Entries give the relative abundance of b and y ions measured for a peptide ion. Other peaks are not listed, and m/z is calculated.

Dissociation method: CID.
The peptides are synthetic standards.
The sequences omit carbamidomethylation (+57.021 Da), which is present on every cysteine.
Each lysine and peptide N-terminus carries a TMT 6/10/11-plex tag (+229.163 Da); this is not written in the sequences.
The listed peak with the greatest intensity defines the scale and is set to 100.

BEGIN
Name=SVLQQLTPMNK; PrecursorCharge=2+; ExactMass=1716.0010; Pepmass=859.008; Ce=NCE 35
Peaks
317.202 -- 8 b1
376.276 -- 20 y1
416.271 -- 12 b2
466.775 -- 2 y6^2
490.319 -- 8 y2
529.355 -- 17 b3
621.359 -- 1 y3
657.413 -- 26 b4
700.910 -- 4 y10^2
718.412 -- 100 y4
785.472 -- 33 b5
819.460 -- 38 y5
898.556 -- 32 b6
932.544 -- 19 y6
999.604 -- 60 b7
1060.602 -- 18 y7
1188.661 -- 16 y8
1227.697 -- 4 b9
1301.745 -- 13 y9
1341.740 -- 8 b10
1400.813 -- 3 y10
END

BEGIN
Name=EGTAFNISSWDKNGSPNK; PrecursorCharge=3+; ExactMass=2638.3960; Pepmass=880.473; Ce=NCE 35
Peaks
359.213 -- 9 b1
376.276 -- 17 y1
416.234 -- 6 b2
490.319 -- 5 y2
517.282 -- 10 b3
587.371 -- 52 y3
588.319 -- 31 b4
601.867 -- 100 y7^2
659.380 -- 11 y8^2
674.403 -- 13 y4
731.425 -- 23 y5
735.387 -- 15 b5
752.420 -- 15 y9^2
795.936 -- 18 y10^2
839.452 -- 22 y11^2
845.468 -- 22 y6
849.430 -- 42 b6
895.994 -- 9 y12^2
897.975 -- 13 b12^2
953.015 -- 17 y13^2
954.996 -- 26 b13^2
962.514 -- 22 b7
983.507 -- 19 b14^2
1026.549 -- 51 y14^2
1049.547 -- 12 b8
1062.068 -- 16 y15^2
1075.550 -- 2 b16^2
1112.592 -- 4 y16^2
1132.571 -- 30 b17^2
1136.578 -- 6 b9
1141.103 -- 36 y17^2
1202.726 -- 9 y7
1317.753 -- 5 y8
1322.658 -- 3 b10
1437.685 -- 51 b11
1503.832 -- 2 y9
1677.896 -- 3 y11
END

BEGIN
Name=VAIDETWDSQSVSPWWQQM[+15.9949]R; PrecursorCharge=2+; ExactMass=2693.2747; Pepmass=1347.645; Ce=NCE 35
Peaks
400.276 -- 4 b2
513.360 -- 8 b3
628.387 -- 54 b4
757.429 -- 17 b5
764.351 -- 4 y5
858.477 -- 17 b6
1044.556 -- 8 b7
1047.483 -- 25 y7
1134.515 -- 33 y8
1159.583 -- 100 b8
1233.583 -- 4 y9
1246.615 -- 8 b9
1320.615 -- 12 y10
1374.674 -- 17 b10
1461.706 -- 12 b11
1535.706 -- 42 y12
1560.774 -- 21 b12
1647.806 -- 33 b13
1650.733 -- 8 y13
1836.812 -- 4 y14
1930.938 -- 4 b15
1937.860 -- 4 y15
END

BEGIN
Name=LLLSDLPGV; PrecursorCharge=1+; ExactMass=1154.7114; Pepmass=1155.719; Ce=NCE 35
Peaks
343.254 -- 3 b1
456.338 -- 12 b2
569.422 -- 16 b3
656.454 -- 9 b4
771.481 -- 100 b5
884.565 -- 89 b6
981.618 -- 7 b7
1038.640 -- 9 b8
END

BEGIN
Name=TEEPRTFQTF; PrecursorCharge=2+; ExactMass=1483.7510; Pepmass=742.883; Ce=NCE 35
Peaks
267.134 -- 1 y2
331.218 -- 5 b1
421.732 -- 3 b5^2
460.260 -- 21 b2
472.256 -- 2 b6^2
545.790 -- 3 b7^2
589.303 -- 78 b3
609.819 -- 12 b8^2
643.309 -- 2 y5
660.343 -- 17 b9^2
842.457 -- 1 b5
896.462 -- 100 y7
1025.505 -- 12 y8
1090.573 -- 1 b7
1154.548 -- 6 y9
1218.632 -- 2 b8
END

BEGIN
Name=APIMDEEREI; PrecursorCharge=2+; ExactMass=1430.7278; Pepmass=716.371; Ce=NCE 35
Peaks
301.207 -- 37 b1
398.260 -- 3 b2
417.246 -- 18 y3
511.344 -- 11 b3
546.288 -- 55 y4
566.271 -- 3 y9^2
586.303 -- 41 b8^2
642.385 -- 20 b4
650.824 -- 22 b9^2
675.331 -- 86 y5
757.412 -- 100 b5
790.358 -- 6 y6
886.454 -- 54 b6
921.398 -- 9 y7
1015.497 -- 24 b7
1034.482 -- 3 y8
1131.535 -- 90 y9
END

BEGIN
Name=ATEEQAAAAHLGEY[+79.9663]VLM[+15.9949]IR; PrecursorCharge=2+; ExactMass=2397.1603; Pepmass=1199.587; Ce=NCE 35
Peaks
402.255 -- 8 b2
435.238 -- 2 y3
531.298 -- 28 b3
548.323 -- 7 y4
595.288 -- 3 y9^2
605.307 -- 4 b10^2
647.391 -- 6 y5
660.340 -- 33 b4
661.849 -- 12 b11^2
663.817 -- 1 y10^2
699.336 -- 1 y11^2
734.855 -- 3 y12^2
754.881 -- 2 b13^2
770.373 -- 7 y13^2
788.399 -- 44 b5
805.892 -- 4 y14^2
859.436 -- 52 b6
869.921 -- 3 y15^2
876.396 -- 7 b14^2
890.421 -- 15 y6
925.930 -- 4 b15^2
930.473 -- 67 b7
934.442 -- 5 y16^2
982.472 -- 6 b16^2
998.964 -- 4 y17^2
1001.510 -- 82 b8
1019.463 -- 8 y7
1049.487 -- 12 y18^2
1055.990 -- 15 b17^2
1072.547 -- 100 b9
1076.485 -- 53 y8
1112.532 -- 15 b18^2
1189.569 -- 8 y9
1209.606 -- 32 b10
1322.690 -- 46 b11
1326.628 -- 35 y10
1379.712 -- 15 b12
1397.665 -- 26 y11
1468.702 -- 24 y12
1508.754 -- 20 b13
1539.739 -- 16 y13
1610.776 -- 13 y14
1738.835 -- 2 y15
1751.784 -- 4 b14
1850.852 -- 8 b15
1867.877 -- 5 y16
1963.936 -- 5 b16
1996.920 -- 1 y17
END

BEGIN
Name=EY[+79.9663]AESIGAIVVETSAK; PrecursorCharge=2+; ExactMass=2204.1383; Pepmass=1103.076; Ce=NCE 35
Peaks
359.213 -- 9 b1
376.276 -- 25 y1
447.313 -- 14 y2
534.345 -- 18 y3
573.850 -- 3 y9^2
602.242 -- 12 b2
635.393 -- 37 y4
658.903 -- 2 y11^2
673.280 -- 12 b3
702.419 -- 2 y12^2
764.435 -- 51 y5
802.322 -- 46 b4
863.504 -- 64 y6
889.354 -- 11 b5
962.572 -- 87 y7
1002.438 -- 17 b6
1059.460 -- 40 b7
1075.656 -- 45 y8
1130.497 -- 41 b8
1146.693 -- 20 y9
1203.715 -- 100 y10
1243.581 -- 64 b9
1316.799 -- 24 y11
1342.649 -- 51 b10
1403.831 -- 36 y12
1441.718 -- 35 b11
1532.873 -- 12 y13
1570.760 -- 23 b12
1603.910 -- 9 y14
1829.877 -- 4 b15
1846.940 -- 5 y15
END

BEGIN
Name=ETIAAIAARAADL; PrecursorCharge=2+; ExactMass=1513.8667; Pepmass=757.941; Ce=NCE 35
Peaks
359.213 -- 4 b1
460.260 -- 5 b2
545.304 -- 3 y5
563.843 -- 7 b9^2
573.345 -- 6 b3
599.361 -- 3 b10^2
616.341 -- 2 y6
634.880 -- 7 b11^2
644.382 -- 12 b4
687.378 -- 5 y7
692.393 -- 100 b12^2
715.419 -- 13 b5
800.462 -- 4 y8
828.503 -- 10 b6
871.500 -- 6 y9
899.540 -- 5 b7
942.537 -- 11 y10
970.577 -- 3 b8
1055.621 -- 5 y11
1156.668 -- 9 y12
END